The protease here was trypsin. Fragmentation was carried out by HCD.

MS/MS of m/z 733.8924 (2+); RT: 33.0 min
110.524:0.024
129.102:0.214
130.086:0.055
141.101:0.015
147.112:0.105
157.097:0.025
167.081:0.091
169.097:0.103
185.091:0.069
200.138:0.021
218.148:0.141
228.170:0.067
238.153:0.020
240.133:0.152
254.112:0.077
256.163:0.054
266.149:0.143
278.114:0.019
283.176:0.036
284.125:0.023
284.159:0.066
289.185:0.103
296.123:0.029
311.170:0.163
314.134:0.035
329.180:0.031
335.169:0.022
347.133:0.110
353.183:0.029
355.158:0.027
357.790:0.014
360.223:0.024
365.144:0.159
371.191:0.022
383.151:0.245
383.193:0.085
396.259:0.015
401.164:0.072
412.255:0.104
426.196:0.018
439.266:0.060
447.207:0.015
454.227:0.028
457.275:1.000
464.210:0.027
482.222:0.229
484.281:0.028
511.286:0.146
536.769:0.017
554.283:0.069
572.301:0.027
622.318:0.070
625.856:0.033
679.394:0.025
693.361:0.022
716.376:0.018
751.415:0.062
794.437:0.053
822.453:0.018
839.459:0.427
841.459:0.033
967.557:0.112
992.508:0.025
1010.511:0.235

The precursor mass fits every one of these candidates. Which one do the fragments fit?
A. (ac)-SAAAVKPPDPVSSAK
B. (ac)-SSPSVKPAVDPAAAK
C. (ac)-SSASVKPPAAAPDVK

The answer is B, (ac)-SSPSVKPAVDPAAAK. In terms of matched b and y ions, the counts are 2 for A, 14 for B and 2 for C.

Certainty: firm, 99%
Annotation: y(1) (147.112); y(2) (218.148); y(3) (289.185); y(4) (360.223); y(5) (457.275); y(6) (572.301); y(9) (839.459); y(10) (967.557); y(10)++ (484.281); y(13)++ (625.856); b(3) (314.134); b(4) (401.164); b(10) (1010.511); b(11)++ (554.283); y(1)-H2O (129.102); y(1)-NH3 (130.086); y(2)-H2O (200.138); b(3)-H2O (296.123); b(4)-H2O (383.151); b(5)-H2O (482.222); b(10)-H2O (992.508); internal-PA-CO (141.101); internal-SP-CO (157.097); internal-SP-H2O (167.081); internal-PA (169.097); internal-SP (185.091); internal-VK (228.170); internal-PAA (240.133); internal-PSV-H2O (266.149); internal-DPA (284.125); internal-PSV (284.159); internal-PAAA (311.170); internal-DPAA (355.158); internal-SPSV (371.191); internal-PAVD (383.193); internal-VKPA (396.259); internal-PSVK (412.255)